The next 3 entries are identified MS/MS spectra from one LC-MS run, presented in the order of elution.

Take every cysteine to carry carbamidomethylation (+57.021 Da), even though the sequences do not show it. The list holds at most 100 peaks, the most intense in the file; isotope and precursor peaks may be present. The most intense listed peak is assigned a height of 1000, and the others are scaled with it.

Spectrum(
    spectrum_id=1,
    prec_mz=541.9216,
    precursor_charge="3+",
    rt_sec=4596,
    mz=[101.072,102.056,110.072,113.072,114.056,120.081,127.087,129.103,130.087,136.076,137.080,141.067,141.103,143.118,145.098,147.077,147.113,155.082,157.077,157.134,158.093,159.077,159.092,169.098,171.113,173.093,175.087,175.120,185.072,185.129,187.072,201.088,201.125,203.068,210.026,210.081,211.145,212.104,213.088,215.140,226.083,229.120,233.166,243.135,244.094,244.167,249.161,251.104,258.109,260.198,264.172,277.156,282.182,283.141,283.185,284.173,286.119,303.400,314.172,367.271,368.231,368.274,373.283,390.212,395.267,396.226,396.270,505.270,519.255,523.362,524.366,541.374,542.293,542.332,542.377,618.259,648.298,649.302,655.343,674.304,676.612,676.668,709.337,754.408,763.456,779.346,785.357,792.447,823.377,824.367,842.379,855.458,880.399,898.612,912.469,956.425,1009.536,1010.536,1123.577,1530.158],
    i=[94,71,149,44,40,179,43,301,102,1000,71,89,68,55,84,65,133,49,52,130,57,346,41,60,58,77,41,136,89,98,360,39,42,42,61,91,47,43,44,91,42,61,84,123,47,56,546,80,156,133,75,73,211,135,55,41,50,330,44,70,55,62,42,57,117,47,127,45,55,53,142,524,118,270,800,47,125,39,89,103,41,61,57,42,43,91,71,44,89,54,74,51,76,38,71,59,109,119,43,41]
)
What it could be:
1) YILDYNGHEETGGR | very high, 99%
Modified residues: none; Source protein: Protein lethal(3)malignant blood neoplasm 1 (l(3)mbn, P52302); Observed mass: 1622.743 Da; Order taken from the database: Y1-I2, L3-D4, T11-G13
Annotation:
* 136.076 = immonium Y
* 249.161 = a2
* 110.072 = immonium H
* 175.120 = y1
* 648.298 = y6
* 674.304 = y12++
* 842.379 = y8
* 277.156 = b2
* 785.357 = y7
* 137.080 = immonium Y isotope
* 102.056 = immonium E
* 956.425 = y9
* 390.212 = y4
* 158.093 = y1-NH3
* 519.255 = y5
* 824.367 = y8-H2O
* 505.270 = b4
* 649.302 = y6 isotope

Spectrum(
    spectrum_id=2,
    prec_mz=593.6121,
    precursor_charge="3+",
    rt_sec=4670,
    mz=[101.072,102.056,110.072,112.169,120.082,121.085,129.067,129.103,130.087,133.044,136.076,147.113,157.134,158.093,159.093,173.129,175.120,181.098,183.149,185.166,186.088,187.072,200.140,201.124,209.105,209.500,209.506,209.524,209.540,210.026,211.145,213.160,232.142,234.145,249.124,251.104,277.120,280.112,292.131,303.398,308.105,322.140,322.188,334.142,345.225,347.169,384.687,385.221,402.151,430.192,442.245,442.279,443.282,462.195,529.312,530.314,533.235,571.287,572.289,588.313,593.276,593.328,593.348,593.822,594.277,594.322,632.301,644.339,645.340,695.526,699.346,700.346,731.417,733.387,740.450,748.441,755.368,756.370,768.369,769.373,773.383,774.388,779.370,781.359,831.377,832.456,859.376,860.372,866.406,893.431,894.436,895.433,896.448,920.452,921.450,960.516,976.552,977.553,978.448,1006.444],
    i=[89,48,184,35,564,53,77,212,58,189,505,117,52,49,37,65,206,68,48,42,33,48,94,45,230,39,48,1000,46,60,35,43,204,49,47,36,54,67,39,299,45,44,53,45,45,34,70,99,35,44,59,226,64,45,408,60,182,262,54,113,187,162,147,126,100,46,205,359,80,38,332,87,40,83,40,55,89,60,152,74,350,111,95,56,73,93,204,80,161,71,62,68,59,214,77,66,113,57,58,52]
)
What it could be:
1) RVEGEQCFEDSPIGR | very high, 99%
Modified residues: only the fixed ones; Source protein: Phosphoenolpyruvate carboxykinase [GTP] (Pepck2, Q7JXB5); Observed mass: 1777.814 Da; Order taken from the database: R1-E3
Annotation:
* 120.082 = immonium F
* 529.312 = y5
* 644.339 = y6
* 773.383 = y7
* 699.346 = b6
* 571.287 = b5
* 442.279 = y4
* 920.452 = y8
* 175.120 = y1
* 232.142 = y2
* 859.376 = b7
* 133.044 = immonium C(cam)
* 774.388 = y7 isotope
* 385.221 = b3
* 755.368 = y7-H2O
* 101.072 = immonium Q
* 700.346 = b6 isotope
* 645.340 = y6 isotope
* 860.372 = b7 isotope
* 921.450 = y8 isotope
* 831.377 = a7
* 443.282 = y4 isotope
* 530.314 = y5 isotope
* 756.370 = y7-H2O isotope
* 442.245 = b4
* 978.448 = a8
* 572.289 = b5 isotope
* 121.085 = immonium F isotope
* 1006.444 = b8
* 158.093 = y1-NH3
* 102.056 = immonium E
* 345.225 = y3
* 430.192 = b7++

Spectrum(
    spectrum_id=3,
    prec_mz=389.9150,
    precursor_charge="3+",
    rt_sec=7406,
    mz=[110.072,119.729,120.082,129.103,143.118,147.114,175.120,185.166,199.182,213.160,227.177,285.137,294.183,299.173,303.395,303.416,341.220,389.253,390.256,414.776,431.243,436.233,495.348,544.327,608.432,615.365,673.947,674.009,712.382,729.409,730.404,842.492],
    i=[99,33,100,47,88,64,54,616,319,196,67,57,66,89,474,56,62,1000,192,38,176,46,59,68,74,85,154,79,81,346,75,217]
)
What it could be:
1) LVLLNALHFK | very high, 99%
Modified residues: none; Source protein: SD11922p (Spn55B, Q7JV69); Observed mass: 1166.723 Da; Order taken from the database: L1-V2
Annotation:
* 185.166 = a2
* 729.409 = y6
* 199.182 = LL-CO internal
* 842.492 = y7
* 213.160 = b2
* 431.243 = y3
* 120.082 = immonium F
* 110.072 = immonium H
* 299.173 = LNA internal
* 615.365 = y5
* 712.382 = y6-NH3
* 544.327 = y4
* 227.177 = LL internal
* 294.183 = y2
* 147.114 = y1
* 341.220 = LLN internal
* 285.137 = HF internal
* 129.103 = y1-H2O
* 436.233 = NALH internal

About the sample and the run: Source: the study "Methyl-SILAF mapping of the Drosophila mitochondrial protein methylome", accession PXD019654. Sample origin: Drosophila melanogaster. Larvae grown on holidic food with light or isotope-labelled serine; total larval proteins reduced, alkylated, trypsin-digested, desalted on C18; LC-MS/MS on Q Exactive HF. The proteins underwent trypsin digestion. The fragmentation method was HCD.